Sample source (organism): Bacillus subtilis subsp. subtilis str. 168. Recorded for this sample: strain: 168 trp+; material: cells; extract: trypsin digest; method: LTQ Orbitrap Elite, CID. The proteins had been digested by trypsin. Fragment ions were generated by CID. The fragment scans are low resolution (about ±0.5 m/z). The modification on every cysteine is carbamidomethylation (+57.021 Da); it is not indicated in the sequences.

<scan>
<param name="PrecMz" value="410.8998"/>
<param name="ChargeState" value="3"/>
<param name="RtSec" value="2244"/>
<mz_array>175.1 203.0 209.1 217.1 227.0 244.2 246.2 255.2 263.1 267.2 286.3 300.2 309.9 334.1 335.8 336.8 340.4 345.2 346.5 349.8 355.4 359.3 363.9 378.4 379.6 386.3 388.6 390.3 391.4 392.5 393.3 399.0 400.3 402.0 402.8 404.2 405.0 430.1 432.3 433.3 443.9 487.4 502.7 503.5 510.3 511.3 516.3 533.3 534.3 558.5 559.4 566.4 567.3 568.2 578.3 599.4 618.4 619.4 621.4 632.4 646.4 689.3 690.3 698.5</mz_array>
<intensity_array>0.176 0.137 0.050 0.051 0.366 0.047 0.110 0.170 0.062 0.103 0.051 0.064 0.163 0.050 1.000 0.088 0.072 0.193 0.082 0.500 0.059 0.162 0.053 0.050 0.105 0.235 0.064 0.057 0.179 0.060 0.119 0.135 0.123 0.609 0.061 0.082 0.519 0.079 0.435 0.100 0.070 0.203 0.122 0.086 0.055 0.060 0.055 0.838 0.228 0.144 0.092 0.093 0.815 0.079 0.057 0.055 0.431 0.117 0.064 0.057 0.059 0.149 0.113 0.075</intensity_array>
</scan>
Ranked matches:
1. PEKPFVTSGIR: high, 99%
Chemical formula: C56H91N15O16
Intensity explained: 57%
Cleavages seen: 8 of 10
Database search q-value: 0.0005
Protein: Serine hydroxymethyltransferase (glyA, P39148)
Species: Bacillus subtilis
Measured neutral mass: 1229.678 Da
Termini: one end was not made by the enzyme
Explained peaks: 175.1 y1; 345.2 y3; 432.3 y4; 533.3 y5; 267.2 y5++; 632.4 y6; 390.3 y7++; 502.7 y9++; 335.8 y9+++; 567.3 y10++; 227.0 b2; 599.4 b5; 300.2 b5++; 698.5 b6; 349.8 b6++; 400.3 b7++; 558.5 y10-H2O++; 209.1 b2-H2O; 391.4 b7-H2O++; 405.0 precursor-H2O+++; 433.3 y4 13C; 534.3 y5 13C